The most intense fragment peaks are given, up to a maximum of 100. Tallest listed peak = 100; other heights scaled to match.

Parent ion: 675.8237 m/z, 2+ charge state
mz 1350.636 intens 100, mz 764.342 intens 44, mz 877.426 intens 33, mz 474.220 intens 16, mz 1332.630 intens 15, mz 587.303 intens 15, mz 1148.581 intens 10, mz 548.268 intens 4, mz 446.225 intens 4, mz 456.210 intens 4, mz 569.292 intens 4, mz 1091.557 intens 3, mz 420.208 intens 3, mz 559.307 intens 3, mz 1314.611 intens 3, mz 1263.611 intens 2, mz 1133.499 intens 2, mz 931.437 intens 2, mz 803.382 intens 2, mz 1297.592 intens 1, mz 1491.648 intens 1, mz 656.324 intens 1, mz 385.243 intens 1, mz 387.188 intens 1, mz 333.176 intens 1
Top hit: SDGK[hydroxyisobutyryl]ISEQSDAK 90%
Mods: hydroxyisobutyrylation on K4
Chemical formula: C54H91N15O25
Monoisotopic mass: 1349.6311 Da
Precursor mass error: +1.3 ppm
Intensity explained: 92%
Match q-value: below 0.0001
Species: Mus musculus
Residues the ladder does not order: S6-E7, A11-K12
Assignments:
1350.64,precursor
764.34,y7
877.43,y8
474.22,b4
587.30,b5
1148.58,y10
548.27,y5
446.23,a4
456.21,b4-H2O
569.29,b5-H2O
1091.56,y9
420.21,y4
559.31,a5
1263.61,y11
1133.50,b10
931.44,b8
803.38,b7
656.32,b6-H2O
385.24,internal-GK[hydroxyisobutyryl]I
387.19,internal-DGK[hydroxyisobutyryl]
333.18,y3

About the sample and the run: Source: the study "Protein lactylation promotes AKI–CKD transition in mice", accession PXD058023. This one is from Mus musculus. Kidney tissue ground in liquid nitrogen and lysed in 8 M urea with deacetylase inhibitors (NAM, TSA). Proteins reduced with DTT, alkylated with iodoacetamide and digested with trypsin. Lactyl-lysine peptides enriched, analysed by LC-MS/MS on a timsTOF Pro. Recorded for this sample: material: kidney. The protein sample was treated with trypsin for digestion. Note that the instrument was timsTOF Pro. The peak lists were processed by MaxQuant, which moves fragments of known charge to their 1+ m/z.